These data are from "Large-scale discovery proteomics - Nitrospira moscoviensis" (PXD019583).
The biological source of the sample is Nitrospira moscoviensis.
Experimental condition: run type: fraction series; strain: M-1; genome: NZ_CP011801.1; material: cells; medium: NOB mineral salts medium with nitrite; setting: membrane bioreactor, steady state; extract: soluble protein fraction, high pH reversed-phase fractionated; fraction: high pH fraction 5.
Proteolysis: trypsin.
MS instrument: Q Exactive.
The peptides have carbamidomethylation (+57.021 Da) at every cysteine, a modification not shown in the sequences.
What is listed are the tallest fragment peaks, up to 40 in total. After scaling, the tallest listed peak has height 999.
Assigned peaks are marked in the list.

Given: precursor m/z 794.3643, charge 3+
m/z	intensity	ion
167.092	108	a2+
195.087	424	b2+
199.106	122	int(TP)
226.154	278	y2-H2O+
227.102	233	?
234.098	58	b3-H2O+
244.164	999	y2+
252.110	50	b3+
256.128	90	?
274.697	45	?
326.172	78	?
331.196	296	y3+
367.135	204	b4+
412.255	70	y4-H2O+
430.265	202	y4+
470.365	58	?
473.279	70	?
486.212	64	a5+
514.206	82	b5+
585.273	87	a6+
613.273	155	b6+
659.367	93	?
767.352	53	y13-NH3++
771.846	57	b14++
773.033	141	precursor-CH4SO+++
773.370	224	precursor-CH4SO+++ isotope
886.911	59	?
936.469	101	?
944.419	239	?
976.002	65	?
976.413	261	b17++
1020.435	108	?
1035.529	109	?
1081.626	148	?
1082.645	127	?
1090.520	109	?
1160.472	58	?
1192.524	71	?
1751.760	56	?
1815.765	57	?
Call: HGGDFVM(ox)ATPDRIEYMDVSPK
Chance of being right: 0.85
Other possibilities: HGGDFVMATPDRIEYM(ox)DVSPK (confidence 0.05)
The peaks do not settle the modification site.
Chemical formula: C103H157N27O34S2; Calculated mass: 2380.0828 Da; Mass error: -4.9 ppm; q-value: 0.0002; Precursor neutral mass: 2380.071 Da